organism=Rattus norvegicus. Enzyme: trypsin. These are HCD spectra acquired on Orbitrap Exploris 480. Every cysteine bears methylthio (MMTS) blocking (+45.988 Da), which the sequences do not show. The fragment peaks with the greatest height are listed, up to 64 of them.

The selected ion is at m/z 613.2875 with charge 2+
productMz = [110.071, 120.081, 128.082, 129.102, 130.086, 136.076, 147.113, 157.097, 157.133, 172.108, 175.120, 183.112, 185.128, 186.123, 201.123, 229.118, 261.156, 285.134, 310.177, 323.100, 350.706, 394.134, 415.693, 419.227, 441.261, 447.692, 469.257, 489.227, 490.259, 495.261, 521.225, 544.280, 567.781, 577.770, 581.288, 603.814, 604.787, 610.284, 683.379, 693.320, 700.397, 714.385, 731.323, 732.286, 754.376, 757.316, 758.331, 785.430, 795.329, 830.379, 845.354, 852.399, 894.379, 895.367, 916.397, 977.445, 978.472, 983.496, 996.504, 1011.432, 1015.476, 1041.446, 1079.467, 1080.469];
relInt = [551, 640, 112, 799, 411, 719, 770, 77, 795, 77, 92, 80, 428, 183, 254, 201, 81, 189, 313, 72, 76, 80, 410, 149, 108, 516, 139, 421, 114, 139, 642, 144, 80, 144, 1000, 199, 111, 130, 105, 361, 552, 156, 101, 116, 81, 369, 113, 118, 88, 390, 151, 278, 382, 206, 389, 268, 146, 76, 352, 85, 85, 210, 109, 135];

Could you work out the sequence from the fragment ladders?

Precursor: m/z 613.2875; charge: 2+; neutral mass: 1224.560 Da.

We read the y series from the C-terminus, starting from water plus a proton (19.018):
y1 147.113: +128.095 = K
y2 310.177: +163.064 = Y
y4 495.261: +185.084 = tentatively A + N, or G + Q, order unknown
y5 610.284: +115.023 = D
y6 757.316: +147.032 = M(+15.99)
y7 894.379: +137.063 = H
y8 1041.446: +147.067 = F
MH+ minus the last y ion: 184.12 = tentatively A + L/I, order unknown

b series | from N-terminus | start H+ (1.007):
b2 185.128: +184.121 = tentatively A + L/I, order unknown
b4 469.257: +284.129 = tentatively F + H, order unknown
b6 731.323: +262.066 = tentatively C(+45.99) + L/I, or D + M(+15.99), or M + M, order unknown
b7 845.354: +114.031 = N
b8 916.397: +71.043 = A
b9 1079.467: +163.070 = Y
(MH+ - H2O) less the final b ion: 128.09 = K

The steps fix <gap 184.121>FHM[Oxidation]DNAYK, where a mass stands for residues that they leave open.

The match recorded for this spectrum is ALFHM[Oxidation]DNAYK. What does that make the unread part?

184.121 Da is AL, whose residues add up to 184.121.
Total: 1224.560 Da calculated, 1224.560 Da from the precursor.

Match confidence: confident
Ion assignments: y1 = 147.113, y2 = 310.177, y4 = 495.261, y5 = 610.284, y6 = 757.316, y7 = 894.379, y7²⁺ = 447.692, y8 = 1041.446, y8²⁺ = 521.225, y9²⁺ = 577.770, b2 = 185.128, b4 = 469.257, b6 = 731.323, b7 = 845.354, b8 = 916.397, b9 = 1079.467, y1-H2O = 129.102, y1-NH3 = 130.086, y6-CH4SO = 693.320, y7-CH4SO = 830.379, y7-CH4SO²⁺ = 415.693, y8-CH4SO = 977.445, y8-CH4SO²⁺ = 489.227, b8-CH4SO = 852.399, a2 = 157.133, a4 = 441.261, precursor-CH4SO²⁺ = 581.288, int FH = 285.134, immonium H = 110.071, immonium F = 120.081, immonium Y = 136.076, b9+i = 1080.469